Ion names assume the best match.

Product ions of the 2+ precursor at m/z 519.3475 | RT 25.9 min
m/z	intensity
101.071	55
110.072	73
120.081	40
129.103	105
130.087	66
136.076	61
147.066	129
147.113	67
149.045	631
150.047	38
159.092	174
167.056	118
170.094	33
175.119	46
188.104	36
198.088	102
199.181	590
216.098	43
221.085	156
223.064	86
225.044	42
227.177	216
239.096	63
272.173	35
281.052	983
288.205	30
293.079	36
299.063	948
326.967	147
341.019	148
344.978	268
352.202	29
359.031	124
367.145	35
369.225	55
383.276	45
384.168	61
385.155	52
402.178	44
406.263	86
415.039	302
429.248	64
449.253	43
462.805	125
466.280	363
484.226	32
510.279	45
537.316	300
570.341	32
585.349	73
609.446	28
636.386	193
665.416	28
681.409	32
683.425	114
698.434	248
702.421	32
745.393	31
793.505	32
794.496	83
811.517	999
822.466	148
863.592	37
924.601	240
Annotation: y1 (147.113), y4 (429.248), y5 (585.349), y6 (698.434), y7 (811.517), y7²⁺ (406.263), y8 (924.601), y8²⁺ (462.805), b2 (227.177), b5 (609.446), y1-H2O (129.103), y1-NH3 (130.087), y6-NH3 (681.409), y7-NH3 (794.496), a2 (199.181), int. LLR (383.276)
Ranking:
1) IILLRPNAK [near certain]
Modified residues: none | Monoisotopic mass: 1036.6757 Da | Mass error: +4.6 ppm | Backbone bonds with an ion: 6 of 8 | Taxon: Saccharomyces cerevisiae

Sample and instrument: The biological source of the sample is Saccharomyces cerevisiae. Enzymatic digestion was performed using trypsin. Which fragmentation method? HCD.